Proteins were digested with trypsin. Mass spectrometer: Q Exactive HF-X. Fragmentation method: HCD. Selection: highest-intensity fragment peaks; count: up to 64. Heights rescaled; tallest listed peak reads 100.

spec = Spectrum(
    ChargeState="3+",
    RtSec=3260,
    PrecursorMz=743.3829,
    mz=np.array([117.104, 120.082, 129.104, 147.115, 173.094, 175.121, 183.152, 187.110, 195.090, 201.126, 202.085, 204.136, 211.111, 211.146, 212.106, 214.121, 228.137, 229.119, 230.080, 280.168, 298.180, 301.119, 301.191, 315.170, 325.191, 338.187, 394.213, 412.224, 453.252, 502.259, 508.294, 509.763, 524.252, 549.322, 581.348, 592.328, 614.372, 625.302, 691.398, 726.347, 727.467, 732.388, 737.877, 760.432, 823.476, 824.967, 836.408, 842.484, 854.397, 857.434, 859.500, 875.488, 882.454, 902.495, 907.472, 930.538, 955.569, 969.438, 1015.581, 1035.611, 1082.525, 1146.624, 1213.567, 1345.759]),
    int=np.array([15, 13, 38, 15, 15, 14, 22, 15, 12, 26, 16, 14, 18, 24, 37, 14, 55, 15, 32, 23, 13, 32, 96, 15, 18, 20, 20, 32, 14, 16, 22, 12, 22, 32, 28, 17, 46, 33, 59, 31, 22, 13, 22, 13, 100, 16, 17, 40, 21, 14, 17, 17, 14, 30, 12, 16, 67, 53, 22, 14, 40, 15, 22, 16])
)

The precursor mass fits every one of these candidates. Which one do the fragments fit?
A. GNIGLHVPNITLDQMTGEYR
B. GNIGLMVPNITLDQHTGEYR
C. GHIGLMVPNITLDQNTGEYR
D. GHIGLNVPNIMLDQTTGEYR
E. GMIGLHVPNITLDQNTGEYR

GHIGLNVPNIMLDQTTGEYR, candidate D. Matched b and y ion counts: 10 for A, 4 for B, 5 for C, 15 for D and 4 for E.

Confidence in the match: very strong
Ion assignments: b7 691.398, y8 969.438, y9 1082.525, y5 625.302, y6 726.347, b9 902.495, b10^2 508.294, y10 1213.567, y4 524.252, b10 1015.581, y2 338.187, PNI internal 325.191, b6 592.328, y7-H2O 836.408, b11 1146.624, y1 175.121, b2 195.090